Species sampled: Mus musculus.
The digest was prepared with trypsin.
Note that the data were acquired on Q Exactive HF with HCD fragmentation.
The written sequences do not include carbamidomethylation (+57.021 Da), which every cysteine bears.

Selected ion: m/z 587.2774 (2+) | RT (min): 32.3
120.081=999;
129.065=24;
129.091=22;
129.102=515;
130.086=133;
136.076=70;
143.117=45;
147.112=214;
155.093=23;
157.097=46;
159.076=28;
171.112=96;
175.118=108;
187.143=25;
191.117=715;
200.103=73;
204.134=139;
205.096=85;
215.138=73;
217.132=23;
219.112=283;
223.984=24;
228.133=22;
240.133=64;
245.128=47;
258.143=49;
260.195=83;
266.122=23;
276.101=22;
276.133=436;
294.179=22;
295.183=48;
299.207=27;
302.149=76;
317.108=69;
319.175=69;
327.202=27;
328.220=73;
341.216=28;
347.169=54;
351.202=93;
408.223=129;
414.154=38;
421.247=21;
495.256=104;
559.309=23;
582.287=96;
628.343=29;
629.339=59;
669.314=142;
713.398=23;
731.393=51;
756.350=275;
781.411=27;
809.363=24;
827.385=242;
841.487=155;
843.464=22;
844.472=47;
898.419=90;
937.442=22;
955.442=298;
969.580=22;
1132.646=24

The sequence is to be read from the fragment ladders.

The precursor is at m/z 587.2774, its charge is 2+, and its neutral mass is 1172.540 Da.

Starting from water plus a proton (19.018), the y series reads from the C-terminus:
y1 147.112: +128.094 = K
y2 204.134: +57.022 = G
y3 351.202: +147.068 = F
y4 408.223: +57.021 = G
y5 495.256: +87.033 = S
y6 582.287: +87.031 = S
y7 669.314: +87.027 = S
y8 756.350: +87.036 = S
y9 827.385: +71.035 = A
y10 898.419: +71.034 = A
y11 955.442: +57.023 = G
Final y -> MH+: 218.11 = a gap, perhaps A + F

b ladder, starting at 1.007 for a proton, read from the N-terminus:
b2 219.112: +218.105 = a gap, perhaps A + F
b3 276.133: +57.021 = G
b4 347.169: +71.036 = A

The steps fix (218.105 Da)GAASSSSGFGK, where a mass stands for residues that they leave open.

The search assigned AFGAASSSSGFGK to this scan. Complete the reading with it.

AF weighs 218.106, for the gap of 218.105.
Whole peptide: calculated 1172.546 Da, measured 1172.540.

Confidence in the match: 99%
Explained peaks:
ion	m/z
y1 +K	147.11
y2 +G	204.13
y3 +F	351.20
y4 +G	408.22
y5 +S	495.26
y6 +S	582.29
y7 +S	669.31
y8 +S	756.35
y9 +A	827.39
y10 +A	898.42
y11 +G	955.44
b2 +AF	219.11
b3 +G	276.13
b4 +A	347.17
y1-H2O	129.10
y1-NH3	130.09
y11-H2O	937.44
a2	191.12
a4	319.18
int(GA)	129.07
int(AS)	159.08
int(GAA)	200.10
int(FG)	205.10
immonium F	120.08